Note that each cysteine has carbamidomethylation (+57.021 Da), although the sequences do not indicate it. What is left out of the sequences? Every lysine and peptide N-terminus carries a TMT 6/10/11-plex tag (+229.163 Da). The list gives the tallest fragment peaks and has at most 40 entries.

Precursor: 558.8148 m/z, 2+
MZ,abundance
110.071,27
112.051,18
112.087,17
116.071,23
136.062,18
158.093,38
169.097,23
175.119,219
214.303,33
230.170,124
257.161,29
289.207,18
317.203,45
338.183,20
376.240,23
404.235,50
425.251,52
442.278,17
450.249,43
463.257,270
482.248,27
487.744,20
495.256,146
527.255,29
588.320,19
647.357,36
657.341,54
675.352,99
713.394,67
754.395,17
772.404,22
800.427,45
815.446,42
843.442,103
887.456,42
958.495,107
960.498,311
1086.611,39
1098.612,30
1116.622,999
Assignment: SSPSSPAVR [confident]
Molecular formula: C44[13C]4H82N13[15N]O16
Calculated monoisotopic mass: 1115.6138 Da
Source protein: Trafficking protein particle complex subunit 14 (TRAPPC14, Q8WVR3)
Taxon: Homo sapiens
What each peak is:
- imm(R-17), 112.087
- y1-17, 158.093
- y1, 175.119
- whole tag, 230.170
- y2-17, 257.161
- a1, 289.207
- b1, 317.203
- a2, 376.240
- b2, 404.235
- y4-17, 425.251
- y4, 442.278
- b4, 588.320
- a5, 647.357
- b5-18, 657.341
- b5, 675.352
- y7, 713.394
- b6-18, 754.395
- b6, 772.404
- y8, 800.427
- a7, 815.446
- b7, 843.442
- precursor, 1116.622

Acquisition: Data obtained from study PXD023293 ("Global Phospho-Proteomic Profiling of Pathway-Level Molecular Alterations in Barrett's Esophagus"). The sample was taken from Homo sapiens. Conditions of this sample: material: esophageal biopsy; multiplexed: Barrett's esophagus, paired adjacent normal and non-Barrett's control biopsies. The peptides come from proteins digested with trypsin. Instrument: Q Exactive HF-X. Peaks come from MaxQuant's processed lists, in which most multiply charged fragments are given as 1+.